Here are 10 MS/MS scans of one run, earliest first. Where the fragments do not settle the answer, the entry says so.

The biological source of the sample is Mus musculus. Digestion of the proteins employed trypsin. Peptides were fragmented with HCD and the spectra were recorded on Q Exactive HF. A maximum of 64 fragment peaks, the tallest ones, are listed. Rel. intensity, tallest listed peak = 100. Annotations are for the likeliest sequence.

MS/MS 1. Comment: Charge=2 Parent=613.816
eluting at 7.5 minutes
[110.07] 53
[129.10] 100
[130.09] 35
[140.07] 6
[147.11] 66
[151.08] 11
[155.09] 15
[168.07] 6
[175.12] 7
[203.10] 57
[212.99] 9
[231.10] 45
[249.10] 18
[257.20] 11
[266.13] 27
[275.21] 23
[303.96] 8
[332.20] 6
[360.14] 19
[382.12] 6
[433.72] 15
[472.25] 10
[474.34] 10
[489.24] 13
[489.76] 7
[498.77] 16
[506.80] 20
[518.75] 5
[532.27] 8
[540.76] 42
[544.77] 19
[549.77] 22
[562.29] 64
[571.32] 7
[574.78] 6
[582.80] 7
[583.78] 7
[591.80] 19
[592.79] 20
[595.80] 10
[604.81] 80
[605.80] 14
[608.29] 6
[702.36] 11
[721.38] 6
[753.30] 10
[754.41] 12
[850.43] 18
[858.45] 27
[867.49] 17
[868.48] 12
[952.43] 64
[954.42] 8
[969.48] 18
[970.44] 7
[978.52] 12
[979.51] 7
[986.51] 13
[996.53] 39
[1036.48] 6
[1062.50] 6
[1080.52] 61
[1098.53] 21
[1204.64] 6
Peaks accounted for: 147.11 y1, 275.21 y2, 474.34 y4, 754.41 y6, 867.49 y7, 996.53 y8, 498.77 y8(2+), 231.10 b2, 360.14 b3, 753.30 b6, 952.43 b8, 1080.52 b9, 540.76 b9(2+), 129.10 y1-H2O, 130.09 y1-NH3, 257.20 y2-H2O, 978.52 y8-H2O, 979.51 y8-NH3, 489.76 y8-H2O(2+), 203.10 a2, 604.81 precursor-H2O(2+)
Candidates:
1. TEELEEAKKK with a sodium ion in place of a proton (+21.982 Da); the site is not settled | 90%

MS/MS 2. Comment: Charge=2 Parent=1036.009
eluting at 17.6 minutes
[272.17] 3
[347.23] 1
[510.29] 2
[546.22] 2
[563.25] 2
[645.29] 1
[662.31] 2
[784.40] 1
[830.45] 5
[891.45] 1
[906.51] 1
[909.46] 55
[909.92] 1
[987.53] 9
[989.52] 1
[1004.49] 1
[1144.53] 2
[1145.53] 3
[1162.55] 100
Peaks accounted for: -
Candidates: no peptide assigned

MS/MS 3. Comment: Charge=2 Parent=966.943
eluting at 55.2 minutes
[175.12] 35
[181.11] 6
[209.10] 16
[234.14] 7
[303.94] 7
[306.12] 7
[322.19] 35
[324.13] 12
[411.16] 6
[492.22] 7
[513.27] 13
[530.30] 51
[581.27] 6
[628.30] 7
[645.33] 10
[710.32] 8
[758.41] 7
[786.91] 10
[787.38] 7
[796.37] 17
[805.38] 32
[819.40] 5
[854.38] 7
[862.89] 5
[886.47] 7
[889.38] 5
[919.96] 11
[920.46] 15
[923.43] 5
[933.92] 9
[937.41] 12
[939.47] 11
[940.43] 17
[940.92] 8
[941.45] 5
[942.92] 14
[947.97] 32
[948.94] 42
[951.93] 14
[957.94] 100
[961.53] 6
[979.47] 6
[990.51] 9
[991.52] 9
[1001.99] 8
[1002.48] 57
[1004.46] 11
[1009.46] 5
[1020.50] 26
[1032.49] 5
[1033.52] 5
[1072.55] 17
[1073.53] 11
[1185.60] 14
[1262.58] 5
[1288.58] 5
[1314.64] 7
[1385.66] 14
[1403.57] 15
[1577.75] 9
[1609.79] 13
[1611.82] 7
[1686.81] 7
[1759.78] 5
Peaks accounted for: 175.12 y1, 530.30 y4, 645.33 y5, 758.41 y6, 886.47 y7, 1072.55 y9, 1185.60 y10, 1609.79 y14, 805.38 y14(2+), 862.89 y15(2+), 209.10 b2, 324.13 b3, 411.16 b4, 581.27 b6, 1288.58 b12, 1403.57 b13, 513.27 y4-NH3, 628.30 y5-NH3, 796.37 y14-H2O(2+), 854.38 y15-NH3(2+), 306.12 b3-H2O, 492.22 b5-H2O, 181.11 a2, 957.94 precursor-H2O(2+)
Candidates:
1. HADSVAELGEQIDNLQR with a potassium ion in place of a proton (+37.956 Da); the site is not settled | 90%

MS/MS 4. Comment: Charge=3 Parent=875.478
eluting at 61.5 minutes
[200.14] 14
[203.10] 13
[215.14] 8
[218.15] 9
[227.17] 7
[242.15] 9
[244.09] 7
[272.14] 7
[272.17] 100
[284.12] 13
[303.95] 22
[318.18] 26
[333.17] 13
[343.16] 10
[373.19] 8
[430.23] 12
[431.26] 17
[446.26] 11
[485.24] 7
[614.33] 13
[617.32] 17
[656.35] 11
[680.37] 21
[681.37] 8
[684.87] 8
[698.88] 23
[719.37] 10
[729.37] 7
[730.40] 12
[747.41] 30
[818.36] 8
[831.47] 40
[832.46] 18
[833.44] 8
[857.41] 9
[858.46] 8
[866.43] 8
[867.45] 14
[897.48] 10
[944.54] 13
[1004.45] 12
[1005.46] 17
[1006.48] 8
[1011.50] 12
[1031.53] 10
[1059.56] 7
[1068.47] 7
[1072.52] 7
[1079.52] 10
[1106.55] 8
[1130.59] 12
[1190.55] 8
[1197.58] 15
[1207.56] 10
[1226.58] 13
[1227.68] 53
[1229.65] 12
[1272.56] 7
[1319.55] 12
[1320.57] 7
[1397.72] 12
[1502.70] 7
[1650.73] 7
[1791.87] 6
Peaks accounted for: 218.15 y2, 831.47 y7, 944.54 y8, 1227.68 y11, 614.33 y11(2+), 200.14 b2, 698.88 b12(2+), 747.41 b13(2+), 284.12 int. PAD, 373.19 int. PQF
Candidates:
1. AKGEEILHKYNLPADLPQFIQAK with an M+1 precursor | 55%
2. AKGEEILHKYN[Deamidated]LPADLPQFIQAK | 10%
3. other | 35%
The 1 Da shift has two readings: isotope or deamidation.

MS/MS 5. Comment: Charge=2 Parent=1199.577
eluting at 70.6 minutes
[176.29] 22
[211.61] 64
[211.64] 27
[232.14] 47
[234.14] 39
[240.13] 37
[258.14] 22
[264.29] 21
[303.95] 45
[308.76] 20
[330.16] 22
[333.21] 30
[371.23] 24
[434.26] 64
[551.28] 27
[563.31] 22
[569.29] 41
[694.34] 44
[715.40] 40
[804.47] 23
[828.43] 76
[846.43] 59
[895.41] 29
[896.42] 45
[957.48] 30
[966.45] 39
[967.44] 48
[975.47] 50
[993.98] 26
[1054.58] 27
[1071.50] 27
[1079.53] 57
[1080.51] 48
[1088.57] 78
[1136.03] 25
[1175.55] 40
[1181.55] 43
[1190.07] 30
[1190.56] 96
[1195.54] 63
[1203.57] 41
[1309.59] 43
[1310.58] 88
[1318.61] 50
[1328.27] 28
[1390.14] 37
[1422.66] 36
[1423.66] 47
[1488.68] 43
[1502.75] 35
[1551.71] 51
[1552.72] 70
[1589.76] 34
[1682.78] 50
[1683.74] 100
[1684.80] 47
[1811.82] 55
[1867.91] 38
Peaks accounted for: 234.14 y2, 333.21 y3, 434.26 y4, 563.31 y5, 694.34 y6, 896.42 y8, 967.44 y9, 1080.51 y10, 1195.54 y11, 1310.58 y12, 1423.66 y13, 1552.72 y14, 1683.74 y15, 1811.82 y16, 258.14 b2, 715.40 b6, 846.43 b7, 975.47 b8, 1088.57 b9, 1318.61 b11, 1502.75 b13, 1589.76 b14, 240.13 b2-H2O, 569.29 b5-H2O, 828.43 b7-H2O, 957.48 b8-H2O, 1190.56 precursor-H2O(2+), 330.16 int. SEL, 371.23 int. ELK
Candidates:
1. EKSELKMEIDDLASN[Deamidated]METVSK | 95%
Elemental formula: C99H168N24O40S2
Bonds covered: 16 of 20
Protein match: Myosin-4 (Myh4, Q5SX39)
Protein's organism: Mus musculus
Residues whose order the peaks leave open: E1-K2, S3-L5, S20-K21

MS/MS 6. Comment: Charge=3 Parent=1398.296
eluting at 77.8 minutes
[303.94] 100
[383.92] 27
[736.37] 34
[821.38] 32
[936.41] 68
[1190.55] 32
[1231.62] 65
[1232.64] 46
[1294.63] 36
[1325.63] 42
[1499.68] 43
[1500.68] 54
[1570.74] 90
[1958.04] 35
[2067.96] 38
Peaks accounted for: 821.38 y6, 936.41 y7, 1325.63 y10, 1499.68 y12, 1570.74 y13, 736.37 b6, 1500.68 y12 13C
Candidates:
1. MTFKDLGTDDLGTYSC[Carbamidomethyl]DVTDTDGIASSYLIDEEEMKR with an M+1 precursor | 60%
2. other | 40%

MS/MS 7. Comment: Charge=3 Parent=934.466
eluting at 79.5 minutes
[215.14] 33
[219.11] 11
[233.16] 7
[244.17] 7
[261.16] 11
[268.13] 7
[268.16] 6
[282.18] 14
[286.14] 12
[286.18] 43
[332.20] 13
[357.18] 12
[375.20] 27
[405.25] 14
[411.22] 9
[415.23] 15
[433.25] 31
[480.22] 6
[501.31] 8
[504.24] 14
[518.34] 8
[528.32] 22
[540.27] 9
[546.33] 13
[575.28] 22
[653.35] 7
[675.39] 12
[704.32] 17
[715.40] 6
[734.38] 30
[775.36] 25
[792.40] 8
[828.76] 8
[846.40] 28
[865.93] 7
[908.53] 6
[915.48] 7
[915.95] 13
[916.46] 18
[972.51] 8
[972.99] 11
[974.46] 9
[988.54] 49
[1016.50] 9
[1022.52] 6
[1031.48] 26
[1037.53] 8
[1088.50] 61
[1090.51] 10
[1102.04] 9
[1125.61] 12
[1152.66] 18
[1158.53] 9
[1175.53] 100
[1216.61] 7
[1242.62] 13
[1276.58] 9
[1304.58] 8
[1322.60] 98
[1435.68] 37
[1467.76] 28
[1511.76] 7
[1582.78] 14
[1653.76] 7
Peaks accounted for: 411.22 y3, 540.27 y4, 1467.76 y13, 734.38 y13(2+), 1582.78 y14, 972.99 b17(2+), 1016.50 b18(2+)
Candidates:
1. QSVSEFAERLADPIKIC[Carbamidomethyl]SSAAETYK with an M+1 precursor | 50%
2. other | 50%

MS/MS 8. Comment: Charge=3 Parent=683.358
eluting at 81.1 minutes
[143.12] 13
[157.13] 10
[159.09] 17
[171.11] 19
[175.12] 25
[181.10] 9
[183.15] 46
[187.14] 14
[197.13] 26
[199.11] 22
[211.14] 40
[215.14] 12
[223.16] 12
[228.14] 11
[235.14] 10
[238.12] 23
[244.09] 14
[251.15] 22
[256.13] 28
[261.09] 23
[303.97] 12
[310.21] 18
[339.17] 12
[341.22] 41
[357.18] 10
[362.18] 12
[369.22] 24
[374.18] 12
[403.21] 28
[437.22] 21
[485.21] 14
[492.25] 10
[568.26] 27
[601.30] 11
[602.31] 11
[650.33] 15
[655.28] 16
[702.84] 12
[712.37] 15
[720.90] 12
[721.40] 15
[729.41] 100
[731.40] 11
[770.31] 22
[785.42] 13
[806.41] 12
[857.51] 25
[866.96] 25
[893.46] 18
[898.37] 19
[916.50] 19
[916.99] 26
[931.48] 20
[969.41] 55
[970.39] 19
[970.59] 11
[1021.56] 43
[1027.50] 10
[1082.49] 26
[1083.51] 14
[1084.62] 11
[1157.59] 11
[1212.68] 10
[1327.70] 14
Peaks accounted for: 175.12 y1, 931.48 y7, 1157.59 y9, 159.09 imm(W)
Candidates:
1. DGQLLPPPAPEPSC[Carbamidomethyl]LWLR with an M+2 precursor | 40%
2. other | 60%

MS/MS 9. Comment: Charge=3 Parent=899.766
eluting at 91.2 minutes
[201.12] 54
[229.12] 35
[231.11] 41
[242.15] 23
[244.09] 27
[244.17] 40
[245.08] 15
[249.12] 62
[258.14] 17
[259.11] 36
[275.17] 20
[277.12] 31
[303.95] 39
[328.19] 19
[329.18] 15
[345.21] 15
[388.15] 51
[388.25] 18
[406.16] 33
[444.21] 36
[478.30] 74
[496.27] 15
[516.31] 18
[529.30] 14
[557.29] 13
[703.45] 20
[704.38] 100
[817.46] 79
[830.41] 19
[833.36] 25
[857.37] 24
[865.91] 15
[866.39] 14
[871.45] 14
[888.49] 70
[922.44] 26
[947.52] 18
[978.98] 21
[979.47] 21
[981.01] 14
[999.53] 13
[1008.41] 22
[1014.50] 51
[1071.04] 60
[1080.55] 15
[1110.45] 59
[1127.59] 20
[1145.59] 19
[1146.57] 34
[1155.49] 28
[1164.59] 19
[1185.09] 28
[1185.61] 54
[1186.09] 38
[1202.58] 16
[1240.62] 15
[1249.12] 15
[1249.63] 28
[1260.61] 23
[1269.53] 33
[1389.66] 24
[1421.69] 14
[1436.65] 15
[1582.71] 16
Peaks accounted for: 275.17 y2, 388.25 y3, 516.31 y4, 704.38 y6, 817.46 y7, 888.49 y8, 1145.59 y10, 1260.61 y11, 1389.66 y12, 1146.57 y20(2+), 277.12 b2, 406.16 b3, 258.14 y2-NH3, 999.53 y9-NH3, 1127.59 y10-H2O, 1202.58 y21-NH3(2+), 259.11 b2-H2O, 388.15 b3-H2O, 249.12 a2, 242.15 int. ALG, 329.18 int. LQS
Candidates:
1. EFEMSN[Deamidated]LQSKIEDEQALGMQLQK | 40%
2. EFEMSNLQSKIEDEQALGMQLQK with an M+1 precursor | 35%
3. EFEMSNLQ[Deamidated]SKIEDEQALGMQLQK | 15%

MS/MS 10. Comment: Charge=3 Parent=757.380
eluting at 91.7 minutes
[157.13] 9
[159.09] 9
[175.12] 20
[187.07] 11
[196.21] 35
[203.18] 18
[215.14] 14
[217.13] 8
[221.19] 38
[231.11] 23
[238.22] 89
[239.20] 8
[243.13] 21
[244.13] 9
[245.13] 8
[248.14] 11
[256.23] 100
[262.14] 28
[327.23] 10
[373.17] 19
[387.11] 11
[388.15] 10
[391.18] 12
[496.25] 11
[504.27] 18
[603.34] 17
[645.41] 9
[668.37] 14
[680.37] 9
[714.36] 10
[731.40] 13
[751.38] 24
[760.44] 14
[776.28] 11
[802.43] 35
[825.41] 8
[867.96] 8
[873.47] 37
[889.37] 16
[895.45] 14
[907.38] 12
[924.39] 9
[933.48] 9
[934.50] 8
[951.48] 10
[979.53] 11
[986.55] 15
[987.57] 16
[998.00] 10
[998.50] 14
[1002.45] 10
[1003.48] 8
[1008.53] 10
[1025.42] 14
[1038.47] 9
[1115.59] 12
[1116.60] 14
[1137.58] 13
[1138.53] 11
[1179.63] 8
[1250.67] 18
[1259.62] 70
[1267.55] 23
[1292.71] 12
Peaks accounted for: 262.14 y2, 391.18 y3, 504.27 y4, 603.34 y5, 731.40 y6, 802.43 y7, 873.47 y8, 986.55 y9, 1137.58 y10, 1250.67 y11, 867.96 y15(2+), 933.48 y16(2+), 998.00 y17(2+), 373.17 y3-H2O, 714.36 y6-NH3, 388.15 b3-NH3, 776.28 b6-H2O, 889.37 b7-H2O, 1002.45 b8-H2O, 1267.55 b10-NH3, 248.14 a2, 751.38 precursor-H2O(3+), 998.50 y17(2+) 13C
Candidates:
1. QFEMEELILELAAQVLEDK and a sodium ion in place of a proton (+21.982 Da), position not fixed by the fragments | 90%
Protein match: Calsequestrin-1 (Casq1, O09165)
Protein's organism: Mus musculus